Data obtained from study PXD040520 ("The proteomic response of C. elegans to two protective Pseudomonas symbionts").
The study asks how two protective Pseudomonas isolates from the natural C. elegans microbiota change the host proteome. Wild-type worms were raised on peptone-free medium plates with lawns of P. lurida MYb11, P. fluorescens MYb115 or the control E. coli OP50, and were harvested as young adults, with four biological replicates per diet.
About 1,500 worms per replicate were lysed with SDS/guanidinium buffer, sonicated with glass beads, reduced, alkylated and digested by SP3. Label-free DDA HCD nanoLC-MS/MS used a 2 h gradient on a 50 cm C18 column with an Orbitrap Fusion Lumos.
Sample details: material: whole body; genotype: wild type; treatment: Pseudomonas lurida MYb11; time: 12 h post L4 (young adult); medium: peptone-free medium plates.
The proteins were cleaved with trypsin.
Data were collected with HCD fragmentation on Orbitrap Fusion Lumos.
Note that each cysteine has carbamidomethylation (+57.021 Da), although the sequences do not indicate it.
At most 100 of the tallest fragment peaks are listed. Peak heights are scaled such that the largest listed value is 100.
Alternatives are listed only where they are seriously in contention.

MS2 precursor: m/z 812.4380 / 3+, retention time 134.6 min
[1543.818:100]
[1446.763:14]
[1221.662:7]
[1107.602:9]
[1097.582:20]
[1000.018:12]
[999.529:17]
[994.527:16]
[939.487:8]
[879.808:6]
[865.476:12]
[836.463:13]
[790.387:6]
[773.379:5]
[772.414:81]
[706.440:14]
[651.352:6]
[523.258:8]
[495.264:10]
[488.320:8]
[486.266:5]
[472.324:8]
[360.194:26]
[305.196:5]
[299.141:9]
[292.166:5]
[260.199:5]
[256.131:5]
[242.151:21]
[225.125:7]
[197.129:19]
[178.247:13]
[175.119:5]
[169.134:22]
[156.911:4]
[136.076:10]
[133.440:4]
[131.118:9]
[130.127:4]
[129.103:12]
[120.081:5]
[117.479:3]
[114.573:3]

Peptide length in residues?
Residue count: 20.

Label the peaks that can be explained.
F immonium (120.08), Y immonium (136.08), int(PV-CO) (169.13), y_1 (175.12), int(PV) (197.13), b_2-NH3 (225.13), b_2 (242.15), int(YK) (292.17), int(PVY) (360.19), b_8-H2O^2+ (486.27), y_4 (488.32), int(PVYY) (523.26), int(PVYYK) (651.35), y_13^2+ (772.41), y_14^2+ (836.46), y_7 (865.48), y_8 (994.53), y_16^2+ (999.53), y_18^2+ (1097.58), y_9 (1107.60), y_10 (1221.66), y_12 (1446.76), y_13 (1543.82)

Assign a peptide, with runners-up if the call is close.
1) LQPVYYKPPQNLETFELSLR | 99%

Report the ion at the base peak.
m/z 1543.818 is labelled y_13, which refers to the last 13 residues (PPQNLETFELSLR), charge 1+.

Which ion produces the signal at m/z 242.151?
mz=242.151; ion=b_2; description=the first 2 residues (LQ), charge 1+

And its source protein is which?
Acetoacetyl-CoA synthetase (sur-5, Q21166), residues 43 to 62.

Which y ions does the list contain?
y1, y4, y7, y8, y9, y10, y12, y13, y14, y16 and y18.